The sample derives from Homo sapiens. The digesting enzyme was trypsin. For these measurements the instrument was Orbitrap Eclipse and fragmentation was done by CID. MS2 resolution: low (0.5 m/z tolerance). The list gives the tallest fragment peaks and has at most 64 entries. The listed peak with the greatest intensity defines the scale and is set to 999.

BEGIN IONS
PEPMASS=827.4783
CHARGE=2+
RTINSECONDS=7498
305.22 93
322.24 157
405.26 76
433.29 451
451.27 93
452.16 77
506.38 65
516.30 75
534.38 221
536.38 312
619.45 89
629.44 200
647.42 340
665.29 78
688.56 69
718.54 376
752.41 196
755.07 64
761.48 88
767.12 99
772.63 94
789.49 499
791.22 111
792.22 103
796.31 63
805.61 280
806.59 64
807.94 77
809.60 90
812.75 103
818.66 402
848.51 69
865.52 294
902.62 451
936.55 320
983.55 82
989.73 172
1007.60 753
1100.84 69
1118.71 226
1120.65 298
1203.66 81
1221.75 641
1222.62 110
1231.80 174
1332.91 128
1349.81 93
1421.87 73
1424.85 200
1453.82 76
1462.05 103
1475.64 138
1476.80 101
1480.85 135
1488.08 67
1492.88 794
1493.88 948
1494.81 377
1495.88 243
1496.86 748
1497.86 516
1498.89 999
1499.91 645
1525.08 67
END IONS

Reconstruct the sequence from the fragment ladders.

For precursor m/z 827.4783 and charge 2+: neutral mass 1652.942 Da.

Reading the y ions from the C-terminus, with water plus a proton (19.018) as the start:
y2 322.24: +303.22 = a gap that could be F + R, or M(+15.99) + R
y4 536.38: +214.14 = a gap that could be D + V, or L/I + T
y5 665.29: +128.91 = E
y6 752.41: +87.12 = S
y7 865.52: +113.11 = L/I
y8 936.55: +71.03 = A
y9 1007.60: +71.05 = A
y10 1120.65: +113.05 = L/I
y11 1221.75: +101.10 = T
Final y -> MH+: 432.20 = Q with the terminal +304.21

b series | from N-terminus | start H+ (1.007):
b1 433.29: +432.28 = Q with the terminal +304.21
b2 534.38: +101.09 = T
b3 647.42: +113.04 = L/I
b4 718.54: +71.12 = A
b5 789.49: +70.95 = A
b6 902.62: +113.13 = L/I
b7 989.73: +87.11 = S
b8 1118.71: +128.98 = E
b9 1231.80: +113.09 = L/I
b10 1332.91: +101.11 = T
Gap from the last b ion to MH+ - H2O: 303.03 = a gap that could be F + R, or M(+15.99) + R

What the steps support is (+304.21)-QTLAALSELT(303.22 Da); they leave the rest open. L stands for leucine or isoleucine, which have the same mass.

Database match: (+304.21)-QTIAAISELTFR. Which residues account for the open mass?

- FR: calculated 303.170, observed 303.22
The whole peptide comes to 1652.942 Da, against 1652.942 measured.

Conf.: 0.99
What each peak is:
y2-NH3 305.22
y2 322.24
b1 433.29
a2 506.38
b2-H2O 516.30
b2 534.38
y4 536.38
a3 619.45
b3-H2O 629.44
b3 647.42
y5 665.29
b4 718.54
y6 752.41
a5 761.48
b5-NH3 772.63
b5 789.49
parent-H2O++ 818.66
y7-NH3 848.51
y7 865.52
b6 902.62
y8 936.55
b7 989.73
y9 1007.60
b8-H2O 1100.84
b8 1118.71
y10 1120.65
y11 1221.75
y11 M+1 1222.62
b9 1231.80
b10 1332.91